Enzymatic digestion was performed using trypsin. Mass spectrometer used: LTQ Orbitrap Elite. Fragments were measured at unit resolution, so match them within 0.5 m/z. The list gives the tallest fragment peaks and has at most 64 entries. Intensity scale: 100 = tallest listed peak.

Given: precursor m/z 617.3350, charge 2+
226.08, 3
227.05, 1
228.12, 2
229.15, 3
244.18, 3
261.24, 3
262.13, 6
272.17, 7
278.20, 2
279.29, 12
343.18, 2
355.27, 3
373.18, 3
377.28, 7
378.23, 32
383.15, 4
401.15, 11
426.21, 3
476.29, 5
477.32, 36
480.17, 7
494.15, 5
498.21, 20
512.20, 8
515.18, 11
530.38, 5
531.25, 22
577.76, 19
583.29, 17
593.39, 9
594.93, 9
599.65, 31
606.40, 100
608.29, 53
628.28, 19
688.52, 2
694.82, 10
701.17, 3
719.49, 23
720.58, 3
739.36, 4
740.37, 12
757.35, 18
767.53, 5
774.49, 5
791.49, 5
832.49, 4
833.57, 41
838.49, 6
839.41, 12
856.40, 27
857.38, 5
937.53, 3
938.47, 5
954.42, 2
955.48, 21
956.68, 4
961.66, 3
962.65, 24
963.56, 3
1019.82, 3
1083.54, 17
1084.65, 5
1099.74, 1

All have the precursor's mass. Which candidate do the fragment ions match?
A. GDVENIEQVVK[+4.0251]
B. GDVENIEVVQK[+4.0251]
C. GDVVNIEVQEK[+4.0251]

Option B: GDVENIEVVQK[+4.0251].

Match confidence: near certain, 99%
Assignments:
| m/z | ion |
|---|---|
| 606.40 | y5 |
| 608.29 | p-H2O²⁺ |
| 833.57 | y7 |
| 477.32 | y4 |
| 378.23 | y3 |
| 856.40 | b8 |
| 962.65 | y8 |
| 719.49 | y6 |
| 531.25 | y9²⁺ |
| 955.48 | b9 |
| 498.21 | b5-NH3 |
| 628.28 | b6 |
| 757.35 | b7 |
| 1083.54 | b10 |
| 740.37 | b7-NH3 |
| 279.29 | y2 |
| 839.41 | b8-NH3 |
| 401.15 | b4 |
| 515.18 | b5 |
| 272.17 | b3 |
| 262.13 | y2-NH3 |
| 838.49 | b8-H2O |
| 1084.65 | b10 iso1 |
| 938.47 | b9-NH3 |
| 857.38 | b8 iso1 |
| 739.36 | b7-H2O |
| 383.15 | b4-H2O |
| 956.68 | b9 iso1 |
| 720.58 | y6 iso1 |
| 261.24 | y2-H2O |
| 373.18 | a4 |
| 937.53 | b9-H2O |
| 244.18 | a3 |
| 963.56 | y8 iso1 |